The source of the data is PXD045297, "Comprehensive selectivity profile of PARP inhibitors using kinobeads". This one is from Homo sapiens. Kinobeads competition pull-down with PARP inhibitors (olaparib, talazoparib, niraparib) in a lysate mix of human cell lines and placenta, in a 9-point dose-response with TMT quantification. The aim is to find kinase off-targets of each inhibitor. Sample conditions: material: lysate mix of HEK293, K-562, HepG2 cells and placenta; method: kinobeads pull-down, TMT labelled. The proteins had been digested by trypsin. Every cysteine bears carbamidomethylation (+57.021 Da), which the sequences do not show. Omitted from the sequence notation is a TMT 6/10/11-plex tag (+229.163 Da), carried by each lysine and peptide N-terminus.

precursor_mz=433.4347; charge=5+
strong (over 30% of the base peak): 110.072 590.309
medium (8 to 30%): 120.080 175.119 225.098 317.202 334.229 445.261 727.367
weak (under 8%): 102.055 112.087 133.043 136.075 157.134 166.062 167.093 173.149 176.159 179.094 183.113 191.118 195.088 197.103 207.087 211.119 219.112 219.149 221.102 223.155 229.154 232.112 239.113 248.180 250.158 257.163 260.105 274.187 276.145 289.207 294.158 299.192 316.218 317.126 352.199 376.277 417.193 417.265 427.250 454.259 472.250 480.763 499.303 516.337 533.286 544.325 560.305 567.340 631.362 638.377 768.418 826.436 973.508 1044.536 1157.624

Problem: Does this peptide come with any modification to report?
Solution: No reportable modification.

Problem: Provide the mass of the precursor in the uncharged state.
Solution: M = (m/z − 1.00728) × 5 = 2162.137 Da.

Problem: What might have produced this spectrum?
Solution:
1. SQVSHTHLAFVHGVCVR (0.99)

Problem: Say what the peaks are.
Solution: 110.072 [Imm-H] | 590.309 [y5] | 445.261 [b2] | 727.367 [y6] | 120.080 [Imm-F] | 317.202 [b1] | 175.119 [y1] | 225.098 [internal SH] | 195.088 [internal HG] | 239.113 [internal HT] | 232.112 [internal VC-CO] | 417.265 [a2] | 167.093 [internal HG-CO] | 826.436 [y7] | 533.286 [y4] | 133.043 [Imm-C(cam)] | 1044.536 [y9] | 289.207 [a1] | 544.325 [b3] | 352.199 [internal THL] | 417.193 [y3-NH3] | 274.187 [y2] | 221.102 [internal HT-H2O] | 191.118 [internal AF-CO] | 219.112 [internal AF] | 260.105 [internal VC] | 317.126 [internal GVC] | 427.250 [b2-H2O] | 631.362 [b4] | 211.119 [internal HT-CO] | 560.305 [b8++] | 973.508 [y8] | 207.087 [internal SH-H2O] | 294.158 [internal VHG] | 197.103 [internal SH-CO] | 112.087 [Imm-R-NH3] | 768.418 [b5] | 257.163 [y2-NH3] | 1157.624 [y10] | 516.337 [a3]

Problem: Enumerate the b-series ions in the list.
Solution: b1, b2, b3, b4, b5 and b8.

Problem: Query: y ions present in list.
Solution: y1, y2, y4, y5, y6, y7, y8, y9 and y10.

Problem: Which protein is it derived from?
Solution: Non-receptor tyrosine-protein kinase TYK2 (TYK2, P29597), residues 663 to 679.